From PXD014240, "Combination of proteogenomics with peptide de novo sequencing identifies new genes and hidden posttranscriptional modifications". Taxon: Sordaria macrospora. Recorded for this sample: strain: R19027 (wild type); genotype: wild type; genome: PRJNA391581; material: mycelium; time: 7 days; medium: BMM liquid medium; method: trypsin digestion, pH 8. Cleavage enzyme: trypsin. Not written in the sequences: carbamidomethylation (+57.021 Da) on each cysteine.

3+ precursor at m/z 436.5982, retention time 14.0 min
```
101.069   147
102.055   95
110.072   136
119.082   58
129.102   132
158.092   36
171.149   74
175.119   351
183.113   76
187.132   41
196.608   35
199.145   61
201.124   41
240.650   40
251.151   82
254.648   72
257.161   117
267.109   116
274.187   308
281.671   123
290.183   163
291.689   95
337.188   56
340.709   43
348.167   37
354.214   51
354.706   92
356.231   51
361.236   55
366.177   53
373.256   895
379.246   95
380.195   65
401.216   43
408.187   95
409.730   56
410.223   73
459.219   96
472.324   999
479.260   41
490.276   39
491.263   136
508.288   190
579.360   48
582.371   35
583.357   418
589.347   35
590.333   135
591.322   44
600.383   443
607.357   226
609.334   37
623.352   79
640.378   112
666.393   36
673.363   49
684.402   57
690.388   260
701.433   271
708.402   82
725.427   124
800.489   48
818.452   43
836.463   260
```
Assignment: KLHEVTQVVVR
How sure: 99%
Calculated mass: 1306.7721 Da
Intensity explained: 80%
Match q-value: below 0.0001
Order taken from the database: K1-H3
Assigned peaks: 102.055 imm. E | 110.072 imm. H | 158.092 y1-NH3 | 171.149 internal VV-CO | 175.119 y1 | 183.113 internal VT-H2O | 187.132 y3 2+ | 199.145 internal VV | 201.124 internal VT | 251.151 internal LH | 254.648 b4 2+ | 257.161 y2-NH3 | 267.109 internal HE | 274.187 y2 | 348.167 internal HEV-H2O | 354.706 b6 2+ | 356.231 y3-NH3 | 361.236 b3-H2O | 366.177 internal HEV | 373.256 y3 | 379.246 b3 | 380.195 internal LHE | 409.730 b7-H2O 2+ | 410.223 b7-NH3 2+ | 472.324 y4 | 479.260 internal LHEV | 490.276 b4-H2O | 491.263 b4-NH3 | 508.288 b4 | 579.360 a5 | 583.357 y5-NH3 | 589.347 b5-H2O | 590.333 b5-NH3 | 600.383 y5 | 607.357 b5 | 684.402 y6-NH3 | 690.388 b6-H2O | 701.433 y6 | 708.402 b6 | 818.452 b7-H2O | 836.463 b7